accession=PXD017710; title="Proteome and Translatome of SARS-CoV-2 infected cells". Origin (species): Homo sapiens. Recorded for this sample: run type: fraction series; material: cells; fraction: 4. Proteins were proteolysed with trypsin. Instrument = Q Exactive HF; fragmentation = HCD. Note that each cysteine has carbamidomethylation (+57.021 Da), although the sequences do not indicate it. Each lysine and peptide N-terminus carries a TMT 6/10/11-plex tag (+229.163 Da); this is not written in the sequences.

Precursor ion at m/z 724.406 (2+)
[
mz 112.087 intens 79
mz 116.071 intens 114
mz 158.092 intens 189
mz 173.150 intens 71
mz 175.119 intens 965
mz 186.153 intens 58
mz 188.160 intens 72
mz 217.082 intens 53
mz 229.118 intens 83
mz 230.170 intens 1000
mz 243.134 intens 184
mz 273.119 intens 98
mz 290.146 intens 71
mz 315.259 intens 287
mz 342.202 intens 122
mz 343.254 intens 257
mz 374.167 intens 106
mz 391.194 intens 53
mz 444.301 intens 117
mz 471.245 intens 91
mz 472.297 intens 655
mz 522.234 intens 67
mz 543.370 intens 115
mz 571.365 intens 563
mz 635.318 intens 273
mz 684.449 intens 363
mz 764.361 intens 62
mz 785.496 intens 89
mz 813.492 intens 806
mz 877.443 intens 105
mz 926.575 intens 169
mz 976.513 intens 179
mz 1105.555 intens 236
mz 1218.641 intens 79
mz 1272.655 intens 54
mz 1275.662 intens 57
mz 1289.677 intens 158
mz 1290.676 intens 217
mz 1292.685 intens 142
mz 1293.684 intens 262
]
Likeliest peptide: IEVIEIMTDR
Match probability: 0.99
Modified residues: only the fixed ones | Matched intensity: 85% | Cleavages seen: 9 of 9 | Residues whose order the peaks leave open: none
Matched peaks: 112.087: imm(R-NH3), 158.092: y1-NH3, 175.119: y1, 217.082: internal TD, 229.118: internal EV, 230.170: intact tag, 243.134: internal IE, 273.119: y2-NH3, 290.146: y2, 315.259: a1, 342.202: internal EVI, 343.254: b1, 374.167: y3-NH3, 391.194: y3, 444.301: a2, 471.245: internal EVIE, 472.297: b2, 522.234: y4, 543.370: a3, 571.365: b3, 635.318: y5, 684.449: b4, 764.361: y6, 785.496: a5, 813.492: b5, 877.443: y7, 926.575: b6, 976.513: y8, 1105.555: y9